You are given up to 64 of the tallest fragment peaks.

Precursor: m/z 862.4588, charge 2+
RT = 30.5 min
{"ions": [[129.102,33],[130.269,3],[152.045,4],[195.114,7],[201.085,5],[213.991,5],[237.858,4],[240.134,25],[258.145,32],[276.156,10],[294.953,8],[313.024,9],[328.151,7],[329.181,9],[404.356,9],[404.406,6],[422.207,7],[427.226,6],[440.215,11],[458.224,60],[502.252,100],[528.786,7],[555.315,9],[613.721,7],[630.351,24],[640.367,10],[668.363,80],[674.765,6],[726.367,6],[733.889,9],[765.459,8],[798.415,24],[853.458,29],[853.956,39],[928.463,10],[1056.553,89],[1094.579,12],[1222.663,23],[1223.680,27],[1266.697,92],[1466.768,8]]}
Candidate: KEAEPIPETVKPEEK
Confidence: very high
Mods: none
Elemental formula: C76H126N18O27
Theoretical neutral mass: 1722.9040 Da
Bonds covered: 8 of 14
Source protein: Mediator of RNA polymerase II transcription subunit 6 (MED6, O75586)
Position in protein: 209-223
Taxon: Homo sapiens
Peak identities:
mz,ion
129.102,y(1)-H2O
201.085,internal-EA
240.134,b(2)-H2O
258.145,b(2)
276.156,y(2)
328.151,internal-PET
329.181,b(3)
440.215,b(4)-H2O
458.224,b(4)
502.252,y(4)
528.786,y(9) 2+
555.315,internal-PETVK
630.351,y(5)
640.367,a(6)
668.363,b(6)
733.889,y(13) 2+
798.415,y(14) 2+
853.458,p-H2O 2+
853.956,p-NH3 2+
1056.553,y(9)
1094.579,b(10)
1222.663,b(11)
1266.697,y(11)
1466.768,y(13)

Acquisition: Taxonomy: Homo sapiens. Digest: trypsin. Note that fragmentation was by HCD.